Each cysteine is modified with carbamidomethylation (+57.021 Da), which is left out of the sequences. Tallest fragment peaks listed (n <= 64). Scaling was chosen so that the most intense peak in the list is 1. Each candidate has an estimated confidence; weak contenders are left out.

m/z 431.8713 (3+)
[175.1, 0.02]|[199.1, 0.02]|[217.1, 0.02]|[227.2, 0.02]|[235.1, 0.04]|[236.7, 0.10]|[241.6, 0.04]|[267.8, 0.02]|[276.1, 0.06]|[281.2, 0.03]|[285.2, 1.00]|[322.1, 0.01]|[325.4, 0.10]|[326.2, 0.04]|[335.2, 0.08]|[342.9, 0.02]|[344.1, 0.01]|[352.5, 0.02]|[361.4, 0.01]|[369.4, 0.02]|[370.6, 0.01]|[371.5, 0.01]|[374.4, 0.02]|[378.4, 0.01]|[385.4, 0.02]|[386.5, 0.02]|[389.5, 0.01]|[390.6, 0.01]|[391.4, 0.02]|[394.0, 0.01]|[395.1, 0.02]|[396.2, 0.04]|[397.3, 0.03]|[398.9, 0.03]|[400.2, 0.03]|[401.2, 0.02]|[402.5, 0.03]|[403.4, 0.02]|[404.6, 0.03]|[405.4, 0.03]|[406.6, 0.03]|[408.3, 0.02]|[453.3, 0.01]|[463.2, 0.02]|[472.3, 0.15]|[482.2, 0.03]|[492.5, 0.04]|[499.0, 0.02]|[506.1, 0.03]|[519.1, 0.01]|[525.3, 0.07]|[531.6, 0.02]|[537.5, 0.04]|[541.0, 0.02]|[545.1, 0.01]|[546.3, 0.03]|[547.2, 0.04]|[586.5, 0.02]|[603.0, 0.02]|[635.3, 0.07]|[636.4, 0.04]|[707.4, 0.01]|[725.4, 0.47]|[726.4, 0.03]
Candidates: {"[Gln->pyro-Glu]-QQELKDPHCR": "99%"}
Modified residues: cyclisation to pyroglutamate on the N-terminus; Elemental formula: C53H84N18O18S; Calculated mass: 1292.5932 Da; Error: -0.8 ppm; Bond coverage: 6 of 9; Measured neutral mass: 1292.592 Da; Residues whose order the peaks leave open: Q1-E3, K5-D6
Identified fragments:
[175.1, 0.02] = y1|[199.1, 0.02] = none|[217.1, 0.02] = none|[227.2, 0.02] = none|[235.1, 0.04] = none|[236.7, 0.10] = y3^2|[241.6, 0.04] = none|[267.8, 0.02] = none|[276.1, 0.06] = none|[281.2, 0.03] = none|[285.2, 1.00] = y4^2|[322.1, 0.01] = none|[325.4, 0.10] = none|[326.2, 0.04] = none|[335.2, 0.08] = y2|[342.9, 0.02] = none|[344.1, 0.01] = none|[352.5, 0.02] = none|[361.4, 0.01] = none|[369.4, 0.02] = b3|[370.6, 0.01] = none|[371.5, 0.01] = none|[374.4, 0.02] = none|[378.4, 0.01] = none|[385.4, 0.02] = none|[386.5, 0.02] = none|[389.5, 0.01] = none|[390.6, 0.01] = none|[391.4, 0.02] = none|[394.0, 0.01] = none|[395.1, 0.02] = none|[396.2, 0.04] = none|[397.3, 0.03] = none|[398.9, 0.03] = none|[400.2, 0.03] = none|[401.2, 0.02] = none|[402.5, 0.03] = none|[403.4, 0.02] = none|[404.6, 0.03] = none|[405.4, 0.03] = none|[406.6, 0.03] = none|[408.3, 0.02] = none|[453.3, 0.01] = none|[463.2, 0.02] = none|[472.3, 0.15] = y3|[482.2, 0.03] = b4|[492.5, 0.04] = none|[499.0, 0.02] = none|[506.1, 0.03] = none|[519.1, 0.01] = none|[525.3, 0.07] = none|[531.6, 0.02] = none|[537.5, 0.04] = none|[541.0, 0.02] = none|[545.1, 0.01] = none|[546.3, 0.03] = none|[547.2, 0.04] = none|[586.5, 0.02] = none|[603.0, 0.02] = none|[635.3, 0.07] = none|[636.4, 0.04] = none|[707.4, 0.01] = none|[725.4, 0.47] = b6|[726.4, 0.03] = b6 iso1

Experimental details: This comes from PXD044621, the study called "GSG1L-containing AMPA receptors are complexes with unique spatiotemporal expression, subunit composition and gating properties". The sample material stems from Rattus norvegicus. Affinity purification from solubilized rat brain membranes; SDS-PAGE, silver stain, lanes cut in two, in-gel trypsin digestion; nano-LC C18 reversed phase, Orbitrap Elite, positive ESI, CID top-10 data-dependent acquisition. Experimental condition: material: brain membranes; extract: affinity purified protein complexes, in-gel tryptic digest. Proteolysis was carried out with trypsin. Instrument used: LTQ Orbitrap Elite. Low-resolution MS/MS; allow 0.5 m/z on fragment masses.